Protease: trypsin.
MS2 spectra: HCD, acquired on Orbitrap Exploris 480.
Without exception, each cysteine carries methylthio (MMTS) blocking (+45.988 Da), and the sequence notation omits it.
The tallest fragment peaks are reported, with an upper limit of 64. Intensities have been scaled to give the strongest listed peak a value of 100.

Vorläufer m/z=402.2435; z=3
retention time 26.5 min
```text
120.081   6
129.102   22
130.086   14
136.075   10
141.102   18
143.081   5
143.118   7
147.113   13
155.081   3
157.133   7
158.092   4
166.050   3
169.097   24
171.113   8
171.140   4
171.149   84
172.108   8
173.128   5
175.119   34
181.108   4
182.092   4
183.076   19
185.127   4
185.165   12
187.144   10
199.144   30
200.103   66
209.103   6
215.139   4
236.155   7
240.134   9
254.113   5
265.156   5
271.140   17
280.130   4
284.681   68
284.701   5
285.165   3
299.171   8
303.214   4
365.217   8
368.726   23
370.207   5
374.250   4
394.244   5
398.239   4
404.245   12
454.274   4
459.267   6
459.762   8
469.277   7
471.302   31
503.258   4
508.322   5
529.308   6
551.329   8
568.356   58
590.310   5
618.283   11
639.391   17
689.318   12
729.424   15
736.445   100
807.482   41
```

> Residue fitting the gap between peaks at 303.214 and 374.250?
Here the gap is 71.036, a match for alanine (A) with its residue mass of 71.037.

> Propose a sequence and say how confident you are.
VVAQAPAPPAKR
Confidence: 99%

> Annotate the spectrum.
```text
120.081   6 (unknown)
129.102   22 (unknown)
130.086   14 (unknown)
136.075   10 (unknown)
141.102   18 (internal-AP-CO)
143.081   5 (unknown)
143.118   7 (internal-VA-CO)
147.113   13 (unknown)
155.081   3 (unknown)
157.133   7 (unknown)
158.092   4 (y1-NH3)
166.050   3 (unknown)
169.097   24 (internal-AP)
171.113   8 (internal-VA)
171.140   4 (unknown)
171.149   84 (a2)
172.108   8 (internal-AQ-CO)
173.128   5 (unknown)
175.119   34 (y1)
181.108   4 (unknown)
182.092   4 (unknown)
183.076   19 (unknown)
185.127   4 (unknown)
185.165   12 (unknown)
187.144   10 (unknown)
199.144   30 (b2)
200.103   66 (internal-AQ)
209.103   6 (unknown)
215.139   4 (unknown)
236.155   7 (y4^2)
240.134   9 (internal-APA)
254.113   5 (unknown)
265.156   5 (unknown)
271.140   17 (internal-AQA)
280.130   4 (unknown)
284.681   68 (y5^2)
284.701   5 (unknown)
285.165   3 (unknown)
299.171   8 (internal-VAQ)
303.214   4 (y2)
365.217   8 (unknown)
368.726   23 (y7^2)
370.207   5 (internal-VAQA)
374.250   4 (y3)
394.244   5 (internal-PPAK)
398.239   4 (b4)
404.245   12 (y8^2)
454.274   4 (y4-NH3)
459.267   6 (unknown)
459.762   8 (y9-NH3^2)
469.277   7 (b5)
471.302   31 (y4)
503.258   4 (unknown)
508.322   5 (unknown)
529.308   6 (unknown)
551.329   8 (y5-NH3)
568.356   58 (y5)
590.310   5 (unknown)
618.283   11 (unknown)
639.391   17 (y6)
689.318   12 (unknown)
729.424   15 (unknown)
736.445   100 (y7)
807.482   41 (y8)
```

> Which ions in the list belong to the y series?
y1, y2, y3, y4, y5, y6, y7 and y8.

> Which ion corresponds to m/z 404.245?
The peak at m/z 404.245 is assigned to y8^2, which represents the last 8 residues (APAPPAKR), charge 2+.

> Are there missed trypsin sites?
1, located after K11.

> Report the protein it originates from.
Eukaryotic translation initiation factor 5B (AXG93_4242s1090, A0A176VVP8), residues 853 to 864; number of other genes with the same peptide: 1.